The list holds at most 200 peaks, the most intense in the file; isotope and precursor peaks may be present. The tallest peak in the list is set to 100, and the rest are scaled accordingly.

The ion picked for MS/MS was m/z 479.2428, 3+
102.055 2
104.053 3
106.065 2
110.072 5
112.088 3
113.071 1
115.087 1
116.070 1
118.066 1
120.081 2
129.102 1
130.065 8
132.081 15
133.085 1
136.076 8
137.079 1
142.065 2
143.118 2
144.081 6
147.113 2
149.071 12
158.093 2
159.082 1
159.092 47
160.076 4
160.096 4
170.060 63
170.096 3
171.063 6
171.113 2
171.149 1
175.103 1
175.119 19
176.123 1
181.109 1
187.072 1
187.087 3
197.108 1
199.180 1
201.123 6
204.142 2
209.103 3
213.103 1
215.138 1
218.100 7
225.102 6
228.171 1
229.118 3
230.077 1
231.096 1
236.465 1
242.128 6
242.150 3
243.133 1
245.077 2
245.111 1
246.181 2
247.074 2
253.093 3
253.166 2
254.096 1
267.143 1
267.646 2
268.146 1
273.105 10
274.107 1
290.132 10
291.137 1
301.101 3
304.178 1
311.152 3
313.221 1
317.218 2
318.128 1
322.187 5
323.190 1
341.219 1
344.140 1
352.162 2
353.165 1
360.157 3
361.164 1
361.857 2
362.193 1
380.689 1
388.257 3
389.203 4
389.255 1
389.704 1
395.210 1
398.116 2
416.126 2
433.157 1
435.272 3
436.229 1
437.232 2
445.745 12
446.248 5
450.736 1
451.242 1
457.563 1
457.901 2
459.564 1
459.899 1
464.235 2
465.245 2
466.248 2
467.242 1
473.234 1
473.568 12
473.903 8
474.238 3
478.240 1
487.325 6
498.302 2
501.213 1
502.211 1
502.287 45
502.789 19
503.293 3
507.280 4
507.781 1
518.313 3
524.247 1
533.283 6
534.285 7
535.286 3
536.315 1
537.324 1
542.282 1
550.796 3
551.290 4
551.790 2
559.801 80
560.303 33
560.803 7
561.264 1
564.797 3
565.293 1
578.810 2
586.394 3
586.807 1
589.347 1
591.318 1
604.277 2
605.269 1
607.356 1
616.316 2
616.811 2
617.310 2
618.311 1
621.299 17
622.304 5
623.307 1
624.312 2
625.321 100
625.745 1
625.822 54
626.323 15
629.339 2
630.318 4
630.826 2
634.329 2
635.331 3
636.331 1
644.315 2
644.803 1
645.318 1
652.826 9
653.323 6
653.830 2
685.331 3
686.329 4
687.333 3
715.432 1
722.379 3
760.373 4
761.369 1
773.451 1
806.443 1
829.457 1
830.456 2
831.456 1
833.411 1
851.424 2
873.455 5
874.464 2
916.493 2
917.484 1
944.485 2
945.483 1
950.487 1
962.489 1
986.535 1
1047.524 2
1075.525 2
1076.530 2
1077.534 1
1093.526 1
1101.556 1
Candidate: WMDILRPGYER (secure, 99%)
Mods: none
Elemental formula: C65H98N18O17S
Mass error: -0.9 ppm
Explained intensity: 61%
Bonds covered: 8 of 10
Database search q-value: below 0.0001
From protein: Carbonic anhydrase (Pden_2705, A1B5J5)
Measured neutral mass: 1434.707 Da
What each peak is: [(102.055, "Imm-E"), (104.053, "Imm-M"), (112.088, "Imm-R-NH3"), (136.076, "Imm-Y"), (137.079, "Imm-Y isotope"), (158.093, "y1-NH3+"), (159.092, "Imm-W"), (160.096, "Imm-W isotope"), (175.119, "y1+"), (176.123, "y1+ isotope"), (201.123, "internal DI-CO"), (229.118, "internal DI"), (247.074, "internal MD"), (290.132, "a2+"), (291.137, "a2+ isotope"), (311.152, "y5++"), (318.128, "b2+"), (360.157, "internal MDI"), (361.164, "internal MDI isotope"), (380.689, "y6-NH3++"), (389.203, "y6++"), (389.704, "y6++ isotope"), (433.157, "b3+"), (437.232, "y7-NH3++"), (445.745, "y7++"), (446.248, "y7++ isotope"), (473.234, "precursor-H2O+++"), (473.568, "precursor-NH3+++"), (473.903, "precursor-NH3+++ isotope"), (474.238, "precursor-NH3+++ 2nd isotope"), (498.302, "internal DILR"), (502.287, "y8++"), (502.789, "y8++ isotope"), (503.293, "y8++ 2nd isotope"), (524.247, "y4+"), (550.796, "y9-H2O++"), (551.290, "y9-NH3++"), (551.790, "y9-NH3++ isotope"), (559.801, "y9++"), (560.303, "y9++ isotope"), (560.803, "y9++ 2nd isotope"), (604.277, "y5-NH3+"), (616.316, "y10-H2O++"), (621.299, "y5+"), (622.304, "y5+ isotope"), (623.307, "y5+ 2nd isotope"), (625.321, "y10++"), (625.822, "y10++ isotope"), (626.323, "y10++ 2nd isotope"), (760.373, "y6-NH3+"), (873.455, "y7-NH3+"), (874.464, "y7-NH3+ isotope"), (986.535, "y8-NH3+")]
Further peaks fit a co-eluting peptide: HALITADEVVAAVK, 3+, precursor 479.61. Ions: y1+ 147.113, b2+ 209.103, y2+ 246.181, y3+ 317.218, b3+ 322.187, y4+ 388.257, b4+ 435.272, y5+ 487.325, b5+ 536.315, y6+ 586.394, b6+ 607.356, y7+ 715.432, b7+ 722.379, y8+ 830.456, b8+ 851.424, b9+ 950.487

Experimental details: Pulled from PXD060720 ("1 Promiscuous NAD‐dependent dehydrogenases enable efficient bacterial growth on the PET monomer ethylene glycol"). Sampled organism(s): Paracoccus denitrificans SD1. The protease used was trypsin. Fragmentation by HCD; spectra measured on Orbitrap Exploris 480.